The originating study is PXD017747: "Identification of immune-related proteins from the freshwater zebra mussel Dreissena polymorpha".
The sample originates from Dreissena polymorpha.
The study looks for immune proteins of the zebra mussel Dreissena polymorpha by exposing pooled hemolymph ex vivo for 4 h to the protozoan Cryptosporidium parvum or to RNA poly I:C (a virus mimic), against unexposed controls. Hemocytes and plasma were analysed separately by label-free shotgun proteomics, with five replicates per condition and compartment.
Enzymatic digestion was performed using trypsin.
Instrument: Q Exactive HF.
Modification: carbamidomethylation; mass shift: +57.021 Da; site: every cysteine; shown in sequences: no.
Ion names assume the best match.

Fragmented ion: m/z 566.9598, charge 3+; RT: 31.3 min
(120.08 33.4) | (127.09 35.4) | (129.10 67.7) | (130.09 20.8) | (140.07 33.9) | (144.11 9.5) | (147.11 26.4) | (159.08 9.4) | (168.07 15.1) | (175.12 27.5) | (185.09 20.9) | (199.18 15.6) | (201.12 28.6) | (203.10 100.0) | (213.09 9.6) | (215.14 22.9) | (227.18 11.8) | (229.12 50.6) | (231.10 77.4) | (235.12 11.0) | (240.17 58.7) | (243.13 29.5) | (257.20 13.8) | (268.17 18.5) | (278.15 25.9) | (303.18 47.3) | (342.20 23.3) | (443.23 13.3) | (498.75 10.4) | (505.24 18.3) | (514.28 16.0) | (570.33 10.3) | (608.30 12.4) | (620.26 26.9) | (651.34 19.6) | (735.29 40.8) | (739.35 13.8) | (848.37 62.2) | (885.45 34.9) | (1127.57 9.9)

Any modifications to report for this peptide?
Negative.

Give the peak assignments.
- 147.11: y(1) +K
- 278.15: y(2) +M
- 514.28: y(4) +HV
- 651.34: y(5) +H
- 885.45: y(7) +PH
- 443.23: y(7)++
- 1127.57: y(9) +LE
- 231.10: b(2) +TE
- 129.10: y(1)-H2O
- 130.09: y(1)-NH3
- 498.75: y(8)-H2O++
- 213.09: b(2)-H2O
- 203.10: a(2)
- 342.20: internal VEL
- 608.30: internal PHHHV
- 739.35: internal PHHHVM

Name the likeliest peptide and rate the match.
TEVELLEPHHHVMK
Probability correct: 99%
Competing matches: none